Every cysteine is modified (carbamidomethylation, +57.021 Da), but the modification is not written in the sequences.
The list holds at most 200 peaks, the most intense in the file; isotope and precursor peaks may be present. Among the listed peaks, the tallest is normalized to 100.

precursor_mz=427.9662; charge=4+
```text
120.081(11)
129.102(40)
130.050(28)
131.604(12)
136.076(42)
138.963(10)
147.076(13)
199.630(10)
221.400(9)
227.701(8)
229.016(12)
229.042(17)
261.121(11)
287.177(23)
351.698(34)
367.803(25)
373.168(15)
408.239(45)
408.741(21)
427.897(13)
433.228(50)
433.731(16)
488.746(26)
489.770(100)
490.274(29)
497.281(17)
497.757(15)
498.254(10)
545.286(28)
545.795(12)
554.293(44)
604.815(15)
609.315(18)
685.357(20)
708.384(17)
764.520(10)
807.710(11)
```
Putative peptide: KEDQTEYLEERRI (0.99)
Modified residues: none; Formula: C72H117N21O27; Calculated monoisotopic mass: 1707.8428 Da; Error: -4.1 ppm; Bonds covered: 7 of 12; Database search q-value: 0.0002; Protein match: Heat shock protein HSP 90-alpha (HSP90AA1, P07900); Position in protein: 191-203; Taxon: Homo sapiens; Residues the ladder does not order: K1-D3, E10-I13
Peaks accounted for: 136.076 = Imm-Y, 287.177 = y4++, 351.698 = y5++, 373.168 = b3, 408.239 = y6++, 408.741 = y6++ 13C, 489.770 = y7++, 490.274 = y7++ 13C, 545.286 = y8-H2O++, 554.293 = y8++, 604.815 = y9++, 685.357 = y5-NH3

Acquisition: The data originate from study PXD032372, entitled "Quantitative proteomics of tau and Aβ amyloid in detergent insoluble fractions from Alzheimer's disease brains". Sample source (organism): Homo sapiens. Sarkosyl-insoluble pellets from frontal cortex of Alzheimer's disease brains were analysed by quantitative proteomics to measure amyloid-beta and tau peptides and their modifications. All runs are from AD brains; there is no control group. The protease used was Lys-N. How were the spectra acquired? On Orbitrap Eclipse, using HCD.